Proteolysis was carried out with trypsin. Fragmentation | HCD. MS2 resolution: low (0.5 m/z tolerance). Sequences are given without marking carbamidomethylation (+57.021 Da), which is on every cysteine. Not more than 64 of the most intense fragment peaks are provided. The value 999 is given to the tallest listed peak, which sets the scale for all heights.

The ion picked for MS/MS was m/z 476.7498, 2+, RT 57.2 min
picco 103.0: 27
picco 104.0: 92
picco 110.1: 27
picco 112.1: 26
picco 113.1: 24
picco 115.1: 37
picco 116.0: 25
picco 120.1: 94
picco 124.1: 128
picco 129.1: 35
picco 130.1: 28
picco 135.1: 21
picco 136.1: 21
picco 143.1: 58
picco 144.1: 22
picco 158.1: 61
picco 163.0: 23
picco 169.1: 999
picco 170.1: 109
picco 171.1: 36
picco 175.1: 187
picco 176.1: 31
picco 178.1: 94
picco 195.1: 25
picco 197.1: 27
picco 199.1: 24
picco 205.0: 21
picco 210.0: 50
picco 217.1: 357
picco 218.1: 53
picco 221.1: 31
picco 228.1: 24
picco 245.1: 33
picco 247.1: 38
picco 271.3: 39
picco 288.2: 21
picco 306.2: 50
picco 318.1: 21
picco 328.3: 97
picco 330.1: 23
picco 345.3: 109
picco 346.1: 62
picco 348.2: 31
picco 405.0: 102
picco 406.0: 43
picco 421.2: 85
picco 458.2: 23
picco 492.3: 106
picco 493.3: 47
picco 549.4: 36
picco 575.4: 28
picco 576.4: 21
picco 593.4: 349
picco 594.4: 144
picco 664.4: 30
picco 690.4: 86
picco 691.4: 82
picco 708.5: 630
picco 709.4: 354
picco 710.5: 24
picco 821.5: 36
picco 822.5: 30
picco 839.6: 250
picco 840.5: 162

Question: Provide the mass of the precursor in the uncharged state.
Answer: 951.485 Da, found by subtracting 1.00728 from the m/z and multiplying the difference by 2.

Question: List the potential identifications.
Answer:
1) LMDTFGIR 99%

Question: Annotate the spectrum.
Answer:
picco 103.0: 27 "unknown"
picco 104.0: 92 "imm(M)"
picco 110.1: 27 "unknown"
picco 112.1: 26 "unknown"
picco 113.1: 24 "unknown"
picco 115.1: 37 "unknown"
picco 116.0: 25 "unknown"
picco 120.1: 94 "imm(F)"
picco 124.1: 128 "unknown"
picco 129.1: 35 "unknown"
picco 130.1: 28 "unknown"
picco 135.1: 21 "unknown"
picco 136.1: 21 "unknown"
picco 143.1: 58 "unknown"
picco 144.1: 22 "unknown"
picco 158.1: 61 "y1-NH3"
picco 163.0: 23 "unknown"
picco 169.1: 999 "unknown"
picco 170.1: 109 "unknown"
picco 171.1: 36 "unknown"
picco 175.1: 187 "y1"
picco 176.1: 31 "unknown"
picco 178.1: 94 "unknown"
picco 195.1: 25 "unknown"
picco 197.1: 27 "unknown"
picco 199.1: 24 "unknown"
picco 205.0: 21 "unknown"
picco 210.0: 50 "unknown"
picco 217.1: 357 "a2"
picco 218.1: 53 "unknown"
picco 221.1: 31 "unknown"
picco 228.1: 24 "unknown"
picco 245.1: 33 "unknown"
picco 247.1: 38 "unknown"
picco 271.3: 39 "y2-NH3"
picco 288.2: 21 "unknown"
picco 306.2: 50 "unknown"
picco 318.1: 21 "unknown"
picco 328.3: 97 "y3-NH3"
picco 330.1: 23 "unknown"
picco 345.3: 109 "y3"
picco 346.1: 62 "unknown"
picco 348.2: 31 "unknown"
picco 405.0: 102 "unknown"
picco 406.0: 43 "unknown"
picco 421.2: 85 "unknown"
picco 458.2: 23 "unknown"
picco 492.3: 106 "y4"
picco 493.3: 47 "y4 M+1"
picco 549.4: 36 "unknown"
picco 575.4: 28 "y5-H2O"
picco 576.4: 21 "unknown"
picco 593.4: 349 "y5"
picco 594.4: 144 "y5 M+1"
picco 664.4: 30 "unknown"
picco 690.4: 86 "y6-H2O"
picco 691.4: 82 "unknown"
picco 708.5: 630 "y6"
picco 709.4: 354 "y6 M+1"
picco 710.5: 24 "unknown"
picco 821.5: 36 "y7-H2O"
picco 822.5: 30 "unknown"
picco 839.6: 250 "y7"
picco 840.5: 162 "y7 M+1"

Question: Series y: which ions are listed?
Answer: y1, y3, y4, y5, y6 and y7.

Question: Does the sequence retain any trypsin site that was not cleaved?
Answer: None were missed.

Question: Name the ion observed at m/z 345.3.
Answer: m/z 345.3, ion y3, the last 3 residues (GIR), charge 1+.